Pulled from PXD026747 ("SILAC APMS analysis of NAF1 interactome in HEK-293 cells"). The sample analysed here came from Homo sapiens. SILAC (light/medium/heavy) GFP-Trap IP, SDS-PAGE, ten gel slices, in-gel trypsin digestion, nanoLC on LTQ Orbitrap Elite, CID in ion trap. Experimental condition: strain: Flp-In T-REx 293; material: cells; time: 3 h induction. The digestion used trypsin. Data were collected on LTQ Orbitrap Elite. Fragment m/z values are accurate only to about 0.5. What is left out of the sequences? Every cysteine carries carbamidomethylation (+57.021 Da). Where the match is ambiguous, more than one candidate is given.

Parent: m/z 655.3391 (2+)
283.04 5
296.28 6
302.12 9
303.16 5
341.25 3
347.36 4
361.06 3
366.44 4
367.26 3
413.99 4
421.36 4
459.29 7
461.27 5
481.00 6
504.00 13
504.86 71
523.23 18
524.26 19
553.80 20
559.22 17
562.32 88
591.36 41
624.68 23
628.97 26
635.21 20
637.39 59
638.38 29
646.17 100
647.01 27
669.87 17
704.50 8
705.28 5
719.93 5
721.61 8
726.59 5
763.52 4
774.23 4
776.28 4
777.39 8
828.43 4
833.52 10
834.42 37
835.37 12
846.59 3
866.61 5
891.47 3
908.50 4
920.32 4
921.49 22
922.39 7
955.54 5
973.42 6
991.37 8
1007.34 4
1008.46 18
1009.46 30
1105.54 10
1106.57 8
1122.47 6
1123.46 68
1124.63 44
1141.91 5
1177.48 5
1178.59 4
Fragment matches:
| m/z | ion |
|---|---|
| 283.04 | y2 |
| 302.12 | b3 |
| 361.06 | a4 |
| 461.27 | y8²⁺ |
| 504.86 | y9²⁺ |
| 562.32 | y10²⁺ |
| 646.17 | precursor-H2O²⁺ |
| 777.39 | y6 |
| 834.42 | y7 |
| 835.37 | y7 isotope |
| 921.49 | y8 |
| 922.39 | y8 isotope |
| 991.37 | y9-NH3 |
| 1008.46 | y9 |
| 1009.46 | b10-H2O |
| 1105.54 | y10-H2O |
| 1123.46 | y10 |
| 1124.63 | y10 isotope |
First choice: SVDSSGETTYK[+4.0251]K[+4.0251]
Posterior probability: 0.99
PTMs: a SILAC label on K11 and a SILAC label on K12; Molecular formula: C54H80[2H]8N14O23; Mass error: -0.9 ppm; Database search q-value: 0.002; Taxon: Homo sapiens; Measured neutral mass: 1308.664 Da; Residues the ladder does not order: S1-V2, E7-Y10